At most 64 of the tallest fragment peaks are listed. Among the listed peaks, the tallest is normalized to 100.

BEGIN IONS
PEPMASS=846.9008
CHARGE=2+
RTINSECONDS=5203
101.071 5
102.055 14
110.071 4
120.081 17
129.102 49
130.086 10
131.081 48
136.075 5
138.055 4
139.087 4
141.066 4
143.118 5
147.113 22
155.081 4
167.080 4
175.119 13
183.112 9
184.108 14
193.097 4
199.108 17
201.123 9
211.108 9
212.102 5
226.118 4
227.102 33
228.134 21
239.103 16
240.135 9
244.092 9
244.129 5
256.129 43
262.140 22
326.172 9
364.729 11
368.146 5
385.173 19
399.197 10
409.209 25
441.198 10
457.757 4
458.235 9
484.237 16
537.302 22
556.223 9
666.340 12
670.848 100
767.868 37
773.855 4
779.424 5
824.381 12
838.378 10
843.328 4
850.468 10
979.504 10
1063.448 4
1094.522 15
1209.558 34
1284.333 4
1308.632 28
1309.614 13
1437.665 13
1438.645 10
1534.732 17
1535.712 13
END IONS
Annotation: E immonium (102.055), F immonium (120.081), y1-H2O+ (129.102), y1-NH3+ (130.086), a1+ (131.081), y1+ (147.113), PE-CO internal (199.108), PE internal (227.102), a2+ (228.134), y2-H2O+ (244.129), b2+ (256.129), y2+ (262.140), PEV internal (326.172), b3+ (385.173), y3+ (409.209), PEVD internal (441.198), b4+ (484.237), y4+ (537.302), PEVDD internal (556.223), y5+ (666.340), y13++ (767.868), b13++ (773.855), y6+ (779.424), precursor-NH3++ (838.378), b7+ (843.328), y7+ (850.468), y8+ (979.504), y9+ (1094.522), y10+ (1209.558), y11+ (1308.632), y12+ (1437.665), y13+ (1534.732)
Suggested sequence: (cam)-TPEVDDEALEKFDK
Confidence in the match: likely, 75%
Observed mass: 1691.787 Da

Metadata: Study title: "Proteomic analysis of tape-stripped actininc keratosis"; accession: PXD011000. The origin of the sample is Homo sapiens. Conditions of this sample: material: skin stratum corneum (tape strip); clinical group: normal skin. For digestion, trypsin was used. MS2 spectra: HCD, acquired on Q Exactive.